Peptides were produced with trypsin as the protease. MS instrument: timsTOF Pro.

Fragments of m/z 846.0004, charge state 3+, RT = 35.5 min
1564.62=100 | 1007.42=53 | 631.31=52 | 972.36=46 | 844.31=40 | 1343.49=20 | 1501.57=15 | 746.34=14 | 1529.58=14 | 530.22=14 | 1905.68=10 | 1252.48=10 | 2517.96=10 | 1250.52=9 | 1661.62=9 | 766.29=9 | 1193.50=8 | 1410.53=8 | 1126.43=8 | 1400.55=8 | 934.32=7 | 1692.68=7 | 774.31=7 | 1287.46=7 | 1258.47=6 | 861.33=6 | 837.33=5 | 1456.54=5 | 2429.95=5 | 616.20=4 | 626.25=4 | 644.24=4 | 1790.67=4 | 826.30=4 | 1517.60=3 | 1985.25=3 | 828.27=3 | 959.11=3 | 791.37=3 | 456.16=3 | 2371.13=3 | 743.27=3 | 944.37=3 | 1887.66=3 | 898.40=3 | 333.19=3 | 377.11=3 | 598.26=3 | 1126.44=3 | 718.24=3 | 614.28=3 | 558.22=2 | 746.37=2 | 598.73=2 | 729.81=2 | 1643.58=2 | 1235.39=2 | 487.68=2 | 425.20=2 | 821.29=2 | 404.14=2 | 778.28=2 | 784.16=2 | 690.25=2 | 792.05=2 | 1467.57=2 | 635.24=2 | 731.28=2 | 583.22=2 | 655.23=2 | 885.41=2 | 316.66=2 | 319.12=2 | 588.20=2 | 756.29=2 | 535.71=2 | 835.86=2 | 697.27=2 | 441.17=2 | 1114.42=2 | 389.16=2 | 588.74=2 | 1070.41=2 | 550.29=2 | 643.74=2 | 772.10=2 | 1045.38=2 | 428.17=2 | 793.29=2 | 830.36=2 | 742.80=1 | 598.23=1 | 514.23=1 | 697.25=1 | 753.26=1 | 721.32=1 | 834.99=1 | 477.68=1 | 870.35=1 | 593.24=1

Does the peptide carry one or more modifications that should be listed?
Yes, namely carbamidomethylation on C2, carbamidomethylation on C5, carbamidomethylation on C11 and carbamidomethylation on C14.

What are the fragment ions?
1564.62 -> y_14 | 1007.42 -> y_9 | 631.31 -> y_6 | 972.36 -> b_8 | 844.31 -> b_7 | 1343.49 -> b_12 | 1501.57 -> a_13 | 746.34 -> y_7 | 1529.58 -> b_13 | 1905.68 -> b_16 | 1250.52 -> y_11 | 1193.50 -> y_10 | 1692.68 -> y_15 | 774.31 -> y_14-NH3^2+ | 616.20 -> b_5 | 1790.67 -> b_15 | 826.30 -> b_7-H2O | 456.16 -> b_4 | 944.37 -> a_8 | 1887.66 -> b_16-H2O | 333.19 -> y_3 | 377.11 -> C[+57.0215]TD internal | 1126.44 -> b_10 | 718.24 -> PGC[+57.0215]GWC[+57.0215] internal | 614.28 -> y_6-NH3 | 404.14 -> C[+57.0215]GW internal | 1467.57 -> y_13 | 756.29 -> b_13-H2O^2+ | 697.27 -> y_12-NH3^2+ | 588.74 -> y_10-NH3^2+ | 643.74 -> b_11^2+ | 1045.38 -> b_18^2+ | 428.17 -> a_4 | 830.36 -> y_8-NH3 | 477.68 -> b_8-H2O^2+

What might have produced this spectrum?
  TC[+57.0215]GHC[+57.0215]LDQPGC[+57.0215]GWC[+57.0215]TDPSNTGR | 0.99

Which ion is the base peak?
The identity of the m/z 1564.62 peak is y_14: the last 14 residues (PGCGWCTDPSNTGR), charge 1+.

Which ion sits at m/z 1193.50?
For m/z 1193.50, the assignment is y_10: the last 10 residues (WCTDPSNTGR), charge 1+.